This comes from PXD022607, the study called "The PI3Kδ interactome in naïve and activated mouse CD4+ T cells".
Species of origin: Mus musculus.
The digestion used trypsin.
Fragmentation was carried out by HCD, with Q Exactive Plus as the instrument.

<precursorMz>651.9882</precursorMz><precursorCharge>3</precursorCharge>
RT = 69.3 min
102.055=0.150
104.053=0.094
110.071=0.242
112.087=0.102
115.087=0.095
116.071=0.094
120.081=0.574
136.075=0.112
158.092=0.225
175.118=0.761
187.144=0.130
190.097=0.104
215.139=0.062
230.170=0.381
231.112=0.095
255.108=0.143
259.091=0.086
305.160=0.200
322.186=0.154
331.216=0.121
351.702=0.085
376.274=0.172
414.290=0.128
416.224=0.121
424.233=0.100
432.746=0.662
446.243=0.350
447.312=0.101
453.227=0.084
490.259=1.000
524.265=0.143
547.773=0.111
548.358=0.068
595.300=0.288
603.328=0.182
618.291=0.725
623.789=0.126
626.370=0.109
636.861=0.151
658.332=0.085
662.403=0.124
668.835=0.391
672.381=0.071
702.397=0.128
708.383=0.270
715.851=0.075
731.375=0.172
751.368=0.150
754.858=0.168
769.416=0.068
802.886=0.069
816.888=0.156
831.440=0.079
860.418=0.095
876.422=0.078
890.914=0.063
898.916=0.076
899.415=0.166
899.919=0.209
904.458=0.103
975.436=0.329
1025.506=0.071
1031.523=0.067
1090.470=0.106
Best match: (tmt)-TDGDIEDDRLAAMFR
Assignment confidence: 0.99
Molecular formula: C79[13C]4H133N22[15N]O29S | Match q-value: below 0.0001 | Protein: Acetyl-CoA carboxylase 1 (Acaca, Q5SWU9) | Residues: 1294-1308 | Organism: Mus musculus | Precursor neutral mass: 1952.943 Da | Residues the ladder does not order: G3-D4
Assigned peaks: imm(E) (102.055), imm(M) (104.053), imm(R-NH3) (112.087), imm(F) (120.081), y1-NH3 (158.092), y1 (175.118), whole tag (230.170), y2-NH3 (305.160), y2 (322.186), b1 (331.216), y7-NH3++ (424.233), y7++ (432.746), b2 (446.243), y3 (453.227), y8++ (490.259), y4 (524.265), y9++ (547.773), y5 (595.300), b4 (618.291), b9++ (623.789), y11++ (668.835), y6 (708.383), b11++ (715.851), b5 (731.375), b12++ (751.368), y13++ (754.858), b13++ (816.888), b6 (860.418), b7 (975.436), b8 (1090.470)